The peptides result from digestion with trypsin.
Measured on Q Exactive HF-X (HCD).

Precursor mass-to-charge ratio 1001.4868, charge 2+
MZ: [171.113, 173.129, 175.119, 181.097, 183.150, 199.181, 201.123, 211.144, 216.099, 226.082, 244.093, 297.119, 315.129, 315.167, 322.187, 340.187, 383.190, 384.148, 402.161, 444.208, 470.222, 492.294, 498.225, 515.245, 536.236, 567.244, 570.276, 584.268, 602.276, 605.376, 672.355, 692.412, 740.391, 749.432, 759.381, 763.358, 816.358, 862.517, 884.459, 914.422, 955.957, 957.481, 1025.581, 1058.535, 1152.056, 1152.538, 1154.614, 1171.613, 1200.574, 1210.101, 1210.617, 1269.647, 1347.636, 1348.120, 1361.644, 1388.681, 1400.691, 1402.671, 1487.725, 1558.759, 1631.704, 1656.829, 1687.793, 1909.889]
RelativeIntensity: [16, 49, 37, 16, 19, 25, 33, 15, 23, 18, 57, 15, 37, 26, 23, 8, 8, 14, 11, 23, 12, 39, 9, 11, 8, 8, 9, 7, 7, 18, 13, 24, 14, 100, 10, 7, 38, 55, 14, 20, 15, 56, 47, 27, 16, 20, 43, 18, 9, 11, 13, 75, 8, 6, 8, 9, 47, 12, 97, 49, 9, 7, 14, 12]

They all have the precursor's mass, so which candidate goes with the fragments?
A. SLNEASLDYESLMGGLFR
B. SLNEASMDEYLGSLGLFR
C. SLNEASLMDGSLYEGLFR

(B)

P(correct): 99%
Explained peaks: 749.432 is y7, 1487.725 is y13, 1269.647 is y11, 244.093 is internal NE, 862.517 is y8, 173.129 is a2, 1558.759 is y14, 1025.581 is y9, 1400.691 is y12, 1154.614 is y10, 492.294 is y4, 315.129 is internal NEA, 175.119 is y1, 201.123 is b2, 315.167 is b3, 692.412 is y6, 444.208 is b4, 216.099 is internal NE-CO, 322.187 is y2, 605.376 is y5, 226.082 is internal NE-H2O, 171.113 is internal LG, 297.119 is internal NEA-H2O, 1687.793 is y15, 515.245 is b5, 402.161 is internal NEAS, 498.225 is b5-NH3, 602.276 is b6, 584.268 is b6-H2O